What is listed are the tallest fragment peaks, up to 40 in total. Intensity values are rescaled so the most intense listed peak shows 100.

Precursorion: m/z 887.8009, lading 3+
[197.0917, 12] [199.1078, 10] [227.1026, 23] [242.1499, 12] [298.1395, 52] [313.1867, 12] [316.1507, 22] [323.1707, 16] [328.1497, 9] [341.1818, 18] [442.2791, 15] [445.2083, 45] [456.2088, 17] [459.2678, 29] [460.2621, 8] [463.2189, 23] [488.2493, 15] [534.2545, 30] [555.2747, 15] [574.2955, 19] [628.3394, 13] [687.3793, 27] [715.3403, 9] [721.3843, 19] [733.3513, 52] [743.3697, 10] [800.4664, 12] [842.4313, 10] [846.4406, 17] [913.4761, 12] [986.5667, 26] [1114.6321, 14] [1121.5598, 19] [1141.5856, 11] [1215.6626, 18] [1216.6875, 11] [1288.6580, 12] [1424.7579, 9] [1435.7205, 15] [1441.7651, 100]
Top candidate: [+42.0106]-TATFAQALQFVPETQVSLLDNGLR
Posterior probability: 0.99
Next best: none in contention
Elemental formula: C119H189N31O38 | Monoisotopic mass: 2660.3810 Da | Error: -0.0 ppm | Share of listed intensity explained: 80% | Bonds covered: 14 of 23 | Protein's organism: Homo sapiens | Neutral mass: 2660.381 Da
Fragment assignments: 197.0917 b2-H2O, 199.1078 internal-PE-CO, 227.1026 internal-PE, 242.1499 internal-LQ, 298.1395 b3-H2O, 313.1867 internal-QAL, 316.1507 b3, 328.1497 internal-PET, 445.2083 b4-H2O, 456.2088 internal-PETQ, 459.2678 y4, 463.2189 b4, 534.2545 b5, 555.2747 internal-PETQV, 574.2955 y5, 687.3793 y6, 715.3403 b7-H2O, 721.3843 y13++, 733.3513 b7, 800.4664 y7, 846.4406 b8, 986.5667 y9, 1114.6321 y10, 1121.5598 b10, 1215.6626 y11, 1424.7579 y13-NH3, 1441.7651 y13

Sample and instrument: The sample is from Homo sapiens. Conditions of this sample: material: high-grade serous ovarian tumour tissue; clinical group: high-grade serous ovarian cancer. Which fragmentation method? HCD.